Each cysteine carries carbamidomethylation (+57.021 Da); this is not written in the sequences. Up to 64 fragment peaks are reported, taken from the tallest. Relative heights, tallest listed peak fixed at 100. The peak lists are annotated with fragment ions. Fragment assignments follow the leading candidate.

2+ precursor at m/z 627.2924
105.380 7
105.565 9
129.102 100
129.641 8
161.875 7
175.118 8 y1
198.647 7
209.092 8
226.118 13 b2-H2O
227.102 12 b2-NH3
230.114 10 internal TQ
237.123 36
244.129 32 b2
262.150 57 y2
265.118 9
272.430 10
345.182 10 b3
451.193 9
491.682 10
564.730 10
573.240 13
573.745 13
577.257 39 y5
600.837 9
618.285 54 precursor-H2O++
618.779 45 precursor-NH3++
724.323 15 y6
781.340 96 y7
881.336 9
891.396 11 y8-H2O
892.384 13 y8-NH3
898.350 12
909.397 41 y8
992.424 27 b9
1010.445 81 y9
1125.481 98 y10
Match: KDTQGFGEESR
Probability: 0.99
Modified residues: none; Chemical formula: C51H80N16O21; Calculated monoisotopic mass: 1252.5684 Da; Bonds covered: 8 of 10

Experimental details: Source organism: Homo sapiens. Recorded for this sample: fraction: 10. Proteins were proteolysed with trypsin. How were the ions fragmented? By HCD.